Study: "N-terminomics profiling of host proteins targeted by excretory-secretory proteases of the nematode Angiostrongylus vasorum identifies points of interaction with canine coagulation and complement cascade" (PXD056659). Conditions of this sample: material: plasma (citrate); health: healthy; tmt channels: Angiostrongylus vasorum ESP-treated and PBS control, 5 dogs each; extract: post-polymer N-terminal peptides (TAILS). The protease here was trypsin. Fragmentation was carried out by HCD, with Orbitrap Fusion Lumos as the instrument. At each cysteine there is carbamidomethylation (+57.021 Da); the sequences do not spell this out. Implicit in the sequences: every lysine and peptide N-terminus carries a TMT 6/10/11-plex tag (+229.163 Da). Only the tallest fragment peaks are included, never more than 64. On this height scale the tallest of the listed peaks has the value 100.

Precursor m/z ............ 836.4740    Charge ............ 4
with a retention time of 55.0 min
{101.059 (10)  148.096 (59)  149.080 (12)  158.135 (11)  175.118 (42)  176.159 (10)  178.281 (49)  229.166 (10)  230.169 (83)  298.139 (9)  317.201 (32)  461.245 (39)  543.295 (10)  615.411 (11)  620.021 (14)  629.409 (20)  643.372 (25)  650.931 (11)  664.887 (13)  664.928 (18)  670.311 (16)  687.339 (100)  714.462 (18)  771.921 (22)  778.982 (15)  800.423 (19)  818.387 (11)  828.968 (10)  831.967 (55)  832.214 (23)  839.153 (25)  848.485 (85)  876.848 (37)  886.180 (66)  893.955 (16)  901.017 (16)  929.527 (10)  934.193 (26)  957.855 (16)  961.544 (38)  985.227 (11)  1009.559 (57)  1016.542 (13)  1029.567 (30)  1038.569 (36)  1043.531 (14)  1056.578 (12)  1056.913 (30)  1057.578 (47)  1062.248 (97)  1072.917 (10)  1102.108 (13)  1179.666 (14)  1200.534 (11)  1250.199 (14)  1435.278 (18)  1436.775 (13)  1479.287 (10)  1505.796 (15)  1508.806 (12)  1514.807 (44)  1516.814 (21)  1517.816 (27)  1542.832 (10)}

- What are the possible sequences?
  1) SPEKKAVEDEGAEQKIPEATNR	99%

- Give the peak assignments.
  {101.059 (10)[?]  148.096 (59)[?]  149.080 (12)[?]  158.135 (11)[?]  175.118 (42)[y1]  176.159 (10)[?]  178.281 (49)[?]  229.166 (10)[?]  230.169 (83)[tag ion]  298.139 (9)[int(PEA)]  317.201 (32)[b1]  461.245 (39)[y4]  543.295 (10)[b3]  615.411 (11)[?]  620.021 (14)[b11^3+]  629.409 (20)[b5^2+]  643.372 (25)[y9^2+]  650.931 (11)[?]  664.887 (13)[?]  664.928 (18)[b6^2+]  670.311 (16)[y6-NH3]  687.339 (100)[y6]  714.462 (18)[b7^2+]  771.921 (22)[y12^2+]  778.982 (15)[b8^2+]  800.423 (19)[y7]  818.387 (11)[?]  828.968 (10)[?]  831.967 (55)[prec-H2O^4+]  832.214 (23)[prec-NH3^4+]  839.153 (25)[?]  848.485 (85)[b15^3+]  876.848 (37)[?]  886.180 (66)[b16^3+]  893.955 (16)[y14^2+]  901.017 (16)[b10^2+]  929.527 (10)[b11^2+]  934.193 (26)[y19^3+]  957.855 (16)[?]  961.544 (38)[b18^3+]  985.227 (11)[b19^3+]  1009.559 (57)[y21^3+]  1016.542 (13)[?]  1029.567 (30)[b13^2+]  1038.569 (36)[?]  1043.531 (14)[y17^2+]  1056.578 (12)[?]  1056.913 (30)[b21^3+]  1057.578 (47)[?]  1062.248 (97)[?]  1072.917 (10)[?]  1102.108 (13)[?]  1179.666 (14)[?]  1200.534 (11)[?]  1250.199 (14)[?]  1435.278 (18)[?]  1436.775 (13)[?]  1479.287 (10)[?]  1505.796 (15)[?]  1508.806 (12)[?]  1514.807 (44)[?]  1516.814 (21)[?]  1517.816 (27)[?]  1542.832 (10)[y12]}

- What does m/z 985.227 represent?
  The ion b19^3+ gives the peak at m/z 985.227; it corresponds to the first 19 residues (SPEKKAVEDEGAEQKIPEA), charge 3+.

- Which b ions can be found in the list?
  b1, b3, b5, b6, b7, b8, b10, b11, b13, b15, b16, b18, b19 and b21.